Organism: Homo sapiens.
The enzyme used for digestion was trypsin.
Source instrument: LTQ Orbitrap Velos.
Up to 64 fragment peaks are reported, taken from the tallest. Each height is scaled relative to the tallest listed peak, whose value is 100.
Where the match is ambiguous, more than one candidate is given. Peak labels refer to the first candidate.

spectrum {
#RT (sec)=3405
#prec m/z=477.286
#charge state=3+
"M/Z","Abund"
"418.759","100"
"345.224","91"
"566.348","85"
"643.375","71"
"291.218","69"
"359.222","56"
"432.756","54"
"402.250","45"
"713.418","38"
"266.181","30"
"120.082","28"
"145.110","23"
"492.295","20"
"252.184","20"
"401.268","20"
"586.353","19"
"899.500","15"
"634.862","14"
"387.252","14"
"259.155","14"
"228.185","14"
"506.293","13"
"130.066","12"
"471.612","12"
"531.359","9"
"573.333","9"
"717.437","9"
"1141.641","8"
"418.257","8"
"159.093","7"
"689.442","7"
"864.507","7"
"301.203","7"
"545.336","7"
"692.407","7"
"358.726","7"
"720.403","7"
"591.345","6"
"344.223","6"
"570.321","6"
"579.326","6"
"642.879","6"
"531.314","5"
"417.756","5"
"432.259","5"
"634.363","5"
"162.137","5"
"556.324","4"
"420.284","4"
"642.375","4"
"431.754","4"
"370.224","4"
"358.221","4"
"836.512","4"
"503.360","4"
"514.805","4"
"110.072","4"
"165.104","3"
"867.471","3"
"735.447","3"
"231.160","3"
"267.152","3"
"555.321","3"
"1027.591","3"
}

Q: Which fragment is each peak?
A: 291.218 y1 +K[iTRAQ4plex]; 566.348 y3 +FQ; 713.418 y4 +F; 899.500 y5 +W; 586.353 y6²⁺ +K[iTRAQ4plex]; 259.155 b1 +[iTRAQ4plex]-N; 531.359 b2 +K[iTRAQ4plex]; 266.181 b2²⁺; 717.437 b3 +W; 359.222 b3²⁺; 864.507 b4 +F; 432.756 b4²⁺; 506.293 b5²⁺ +F; 570.321 b6²⁺ +Q; 401.268 y2-H2O; 402.250 y2-NH3; 231.160 a1; 503.360 a2; 689.442 a3; 836.512 a4; 471.612 p-NH3³⁺; 120.082 immonium F; 159.093 immonium W; 145.110 intact tag

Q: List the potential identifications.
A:
1. [iTRAQ4plex]-NK[iTRAQ4plex]WFFQK[iTRAQ4plex]	almost certain, 99%

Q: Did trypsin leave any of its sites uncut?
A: Uncut after K2; total 1.

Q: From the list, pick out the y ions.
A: y1, y3, y4, y5 and y6.

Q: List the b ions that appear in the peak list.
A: b1, b2, b3, b4, b5 and b6.

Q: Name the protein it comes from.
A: Large ribosomal subunit protein eL27 (RPL27, P61353), residues 127 to 133.